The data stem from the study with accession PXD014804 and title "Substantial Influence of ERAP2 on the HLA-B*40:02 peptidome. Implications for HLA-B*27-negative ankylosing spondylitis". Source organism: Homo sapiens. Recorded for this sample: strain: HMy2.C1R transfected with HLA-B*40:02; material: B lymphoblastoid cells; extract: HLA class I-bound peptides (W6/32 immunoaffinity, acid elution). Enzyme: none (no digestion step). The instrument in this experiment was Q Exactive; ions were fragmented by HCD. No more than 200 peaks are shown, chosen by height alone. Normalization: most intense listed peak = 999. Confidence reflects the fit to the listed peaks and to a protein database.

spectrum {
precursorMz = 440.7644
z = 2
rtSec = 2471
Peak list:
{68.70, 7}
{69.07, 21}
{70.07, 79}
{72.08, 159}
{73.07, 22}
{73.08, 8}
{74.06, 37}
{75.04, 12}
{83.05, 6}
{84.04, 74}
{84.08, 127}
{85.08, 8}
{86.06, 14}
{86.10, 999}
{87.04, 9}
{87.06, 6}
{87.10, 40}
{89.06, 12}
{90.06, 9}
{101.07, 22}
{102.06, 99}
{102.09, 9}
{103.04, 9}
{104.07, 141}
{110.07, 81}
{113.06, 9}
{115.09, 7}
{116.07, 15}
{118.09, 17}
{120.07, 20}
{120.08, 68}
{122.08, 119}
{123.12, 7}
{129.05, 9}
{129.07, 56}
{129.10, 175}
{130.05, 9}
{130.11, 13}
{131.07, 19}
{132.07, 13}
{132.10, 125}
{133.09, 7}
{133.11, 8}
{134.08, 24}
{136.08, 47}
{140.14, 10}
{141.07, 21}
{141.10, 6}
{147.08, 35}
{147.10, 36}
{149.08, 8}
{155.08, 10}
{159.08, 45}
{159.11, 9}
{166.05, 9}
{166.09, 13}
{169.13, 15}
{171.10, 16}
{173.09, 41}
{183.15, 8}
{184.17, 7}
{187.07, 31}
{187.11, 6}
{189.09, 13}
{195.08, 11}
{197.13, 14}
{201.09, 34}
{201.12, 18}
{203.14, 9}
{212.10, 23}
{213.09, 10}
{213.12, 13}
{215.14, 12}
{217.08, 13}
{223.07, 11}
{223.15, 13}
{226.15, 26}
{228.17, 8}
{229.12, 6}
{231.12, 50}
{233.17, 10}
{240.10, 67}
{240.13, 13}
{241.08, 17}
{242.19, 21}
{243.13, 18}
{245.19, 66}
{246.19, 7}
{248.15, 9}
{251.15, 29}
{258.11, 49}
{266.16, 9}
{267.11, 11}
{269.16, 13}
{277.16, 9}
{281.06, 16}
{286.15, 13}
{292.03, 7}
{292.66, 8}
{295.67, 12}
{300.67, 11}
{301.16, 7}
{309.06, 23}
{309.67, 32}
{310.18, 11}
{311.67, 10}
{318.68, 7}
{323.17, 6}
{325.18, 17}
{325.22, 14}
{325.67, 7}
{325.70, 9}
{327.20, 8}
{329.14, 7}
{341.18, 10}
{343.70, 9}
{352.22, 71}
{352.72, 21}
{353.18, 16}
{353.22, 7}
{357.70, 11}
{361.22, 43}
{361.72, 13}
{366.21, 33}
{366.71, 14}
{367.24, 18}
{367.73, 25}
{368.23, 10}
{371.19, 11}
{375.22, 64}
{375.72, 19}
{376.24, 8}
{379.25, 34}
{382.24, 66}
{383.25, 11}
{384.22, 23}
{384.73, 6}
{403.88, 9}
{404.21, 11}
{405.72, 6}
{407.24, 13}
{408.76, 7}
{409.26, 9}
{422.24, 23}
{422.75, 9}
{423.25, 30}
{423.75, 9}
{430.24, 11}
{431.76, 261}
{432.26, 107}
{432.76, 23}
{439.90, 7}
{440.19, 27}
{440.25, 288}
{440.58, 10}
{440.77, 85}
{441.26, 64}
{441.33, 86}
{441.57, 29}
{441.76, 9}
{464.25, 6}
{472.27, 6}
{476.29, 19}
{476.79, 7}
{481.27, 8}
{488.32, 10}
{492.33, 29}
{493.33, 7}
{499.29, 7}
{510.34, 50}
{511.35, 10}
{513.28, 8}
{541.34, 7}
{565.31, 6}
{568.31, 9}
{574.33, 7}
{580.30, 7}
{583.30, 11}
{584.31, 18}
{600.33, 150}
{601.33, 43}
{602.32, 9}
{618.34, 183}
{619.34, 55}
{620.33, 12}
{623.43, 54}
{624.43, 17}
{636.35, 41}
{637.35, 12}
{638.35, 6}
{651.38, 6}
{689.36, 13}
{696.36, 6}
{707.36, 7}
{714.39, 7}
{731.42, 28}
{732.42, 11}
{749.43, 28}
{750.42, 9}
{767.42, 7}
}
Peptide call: EQIKHIL (85%) or QELKHLI (5%)
Modified residues: none
Calculated mass: 879.5178 Da
Observed mass: 879.514 Da
Order taken from the database: none
Labelled peaks (top candidate): 84.04 is Imm-E-H2O, 84.08 is Imm-K-NH3, 85.08 is Imm-K-NH3 13C, 86.10 is Imm-L/I, 87.10 is Imm-L/I 13C, 101.07 is Imm-Q, 102.06 is a1, 110.07 is Imm-H, 132.10 is y1, 133.11 is y1 13C, 223.15 is internal HI-CO, 240.10 is b2-H2O, 241.08 is b2-NH3, 242.19 is internal IK, 245.19 is y2, 246.19 is y2 13C, 251.15 is internal HI, 258.11 is b2, 266.16 is internal KH, 309.67 is b5-H2O(2+), 310.18 is b5-H2O(2+) 13C, 318.68 is b5(2+), 353.18 is b3-H2O, 366.21 is b6-H2O(2+), 366.71 is b6-H2O(2+) 13C, 367.73 is y6-NH3(2+), 371.19 is b3, 375.22 is b6(2+), 375.72 is b6(2+) 13C, 376.24 is y6(2+), 379.25 is internal IKH, 382.24 is y3, 383.25 is y3 13C, 431.76 is p-H2O(2+), 432.26 is p-H2O(2+) 13C, 432.76 is p-H2O(2+) 13C2, 440.77 is p(2+), 481.27 is b4-H2O, 492.33 is y4-H2O, 493.33 is y4-H2O 13C, 499.29 is b4, 510.34 is y4, 511.35 is y4 13C, 618.34 is b5-H2O, 619.34 is b5-H2O 13C, 623.43 is y5, 624.43 is y5 13C, 636.35 is b5, 637.35 is b5 13C, 638.35 is b5 13C2, 731.42 is b6-H2O, 732.42 is b6-H2O 13C, 749.43 is b6